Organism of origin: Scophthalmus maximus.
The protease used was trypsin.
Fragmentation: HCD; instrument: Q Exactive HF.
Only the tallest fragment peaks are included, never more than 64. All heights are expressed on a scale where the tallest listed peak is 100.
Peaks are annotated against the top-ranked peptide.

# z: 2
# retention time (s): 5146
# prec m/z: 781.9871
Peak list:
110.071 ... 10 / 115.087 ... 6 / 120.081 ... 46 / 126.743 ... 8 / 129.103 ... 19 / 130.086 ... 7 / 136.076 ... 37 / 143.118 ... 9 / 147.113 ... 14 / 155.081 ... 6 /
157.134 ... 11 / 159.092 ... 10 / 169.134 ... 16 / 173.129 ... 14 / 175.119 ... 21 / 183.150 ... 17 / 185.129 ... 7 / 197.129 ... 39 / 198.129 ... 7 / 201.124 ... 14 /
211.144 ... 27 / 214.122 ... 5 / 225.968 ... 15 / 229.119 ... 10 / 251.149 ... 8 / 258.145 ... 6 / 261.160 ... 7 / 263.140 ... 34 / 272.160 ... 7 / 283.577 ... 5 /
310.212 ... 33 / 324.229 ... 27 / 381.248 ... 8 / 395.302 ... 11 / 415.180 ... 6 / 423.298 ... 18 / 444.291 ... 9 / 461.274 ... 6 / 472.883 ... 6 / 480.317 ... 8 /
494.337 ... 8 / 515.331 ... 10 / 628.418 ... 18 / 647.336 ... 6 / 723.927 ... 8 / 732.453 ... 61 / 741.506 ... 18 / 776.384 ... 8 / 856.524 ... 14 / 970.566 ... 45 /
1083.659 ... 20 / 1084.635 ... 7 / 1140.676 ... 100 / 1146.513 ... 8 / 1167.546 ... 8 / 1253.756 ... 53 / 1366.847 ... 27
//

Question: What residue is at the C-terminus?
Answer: That is arginine (R).

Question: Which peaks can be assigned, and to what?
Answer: y1 (175.12); y4 (444.29); y5 (515.33); y6 (628.42); y7 (741.51); y8 (856.52); y9 (970.57); y10 (1083.66); y11 (1140.68); y12 (1253.76); y13 (1366.85); y14²⁺ (732.45); b2 (197.13); b3 (310.21); b4 (423.30); b5 (480.32); y14-NH3²⁺ (723.93); a2 (169.13); a4 (395.30); IA-CO internal (157.13); PL-CO internal (183.15); IA internal (185.13); DI-CO internal (201.12); PL internal (211.14); DI internal (229.12); PLL internal (324.23); PLLG internal (381.25); PLLGL internal (494.34)

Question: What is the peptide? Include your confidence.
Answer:
- VPLLGLNDIIAGVLR 99%

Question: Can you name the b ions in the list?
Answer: b2, b3, b4 and b5.

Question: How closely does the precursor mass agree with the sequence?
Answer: The error is +2.6 ppm relative to the theoretical m/z of 781.9851.

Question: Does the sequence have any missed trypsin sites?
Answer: Count: 0.